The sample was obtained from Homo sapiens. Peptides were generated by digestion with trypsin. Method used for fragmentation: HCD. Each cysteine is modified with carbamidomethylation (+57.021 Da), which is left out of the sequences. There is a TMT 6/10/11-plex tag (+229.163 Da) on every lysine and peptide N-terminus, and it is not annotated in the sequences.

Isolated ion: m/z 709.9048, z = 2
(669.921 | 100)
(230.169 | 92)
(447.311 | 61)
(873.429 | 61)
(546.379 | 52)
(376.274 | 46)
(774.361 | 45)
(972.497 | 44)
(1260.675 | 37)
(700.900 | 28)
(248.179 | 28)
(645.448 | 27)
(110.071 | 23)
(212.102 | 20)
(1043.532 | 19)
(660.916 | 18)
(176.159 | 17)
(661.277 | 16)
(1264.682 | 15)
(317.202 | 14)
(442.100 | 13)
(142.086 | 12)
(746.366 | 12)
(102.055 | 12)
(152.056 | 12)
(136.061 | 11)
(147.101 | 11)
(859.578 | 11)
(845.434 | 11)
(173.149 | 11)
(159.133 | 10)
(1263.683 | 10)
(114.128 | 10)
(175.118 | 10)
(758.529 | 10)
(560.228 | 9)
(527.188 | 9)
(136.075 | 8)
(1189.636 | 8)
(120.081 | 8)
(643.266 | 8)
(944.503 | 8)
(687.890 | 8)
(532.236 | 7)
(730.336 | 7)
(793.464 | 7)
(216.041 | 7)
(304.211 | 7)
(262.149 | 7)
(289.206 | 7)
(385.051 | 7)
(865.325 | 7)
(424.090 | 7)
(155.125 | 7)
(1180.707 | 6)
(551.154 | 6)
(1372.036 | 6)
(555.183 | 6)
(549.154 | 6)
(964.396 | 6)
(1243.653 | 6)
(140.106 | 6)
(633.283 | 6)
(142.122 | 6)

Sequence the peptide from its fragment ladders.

From precursor m/z 709.9048 and charge 2+, the neutral mass comes to 1417.795 Da.

y-ion series, C-terminus onward, starting at 19.018 (water plus a proton):
y1 376.274: +357.256 = K(+229.16)
y2 447.311: +71.037 = A
y3 546.379: +99.068 = V
y4 645.448: +99.069 = V
y5 758.529: +113.081 = L/I
y6 859.578: +101.049 = T
Delta (MH+ - last y): 559.22 = a stretch of undetermined residues

Reading from the N-terminal end, the b series starts at a proton (1.007):
b1 317.202: +316.195 = S with the terminal +229.16
b2 560.228: +243.026 = Y(+79.97)
b3 661.277: +101.049 = T
b4 774.361: +113.084 = L/I
b5 873.429: +99.068 = V
b6 972.497: +99.068 = V
b7 1043.532: +71.035 = A
From the final b ion to the full peptide (MH+, water subtracted): 357.26 = K(+229.16)

Peptide: SY[Phospho]TLVVAK | calculated mass: 1417.799 Da. The mass differences alone cannot distinguish L from I.

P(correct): 99%
Assigned peaks: y1 376.274; y2 447.311; y3 546.379; y4 645.448; y5 758.529; y6 859.578; b1 317.202; b2 560.228; b3 661.277; b4 774.361; b5 873.429; b6 972.497; b7 1043.532; b3-H2O 643.266; a1 289.206; a2 532.236; a3 633.283; a4 746.366; a5 845.434; a6 944.503; precursor-H3PO4++ 660.916; precursor-H2O++ 700.900; immonium Y 136.075; immonium Y(ph) 216.041; whole tag 230.169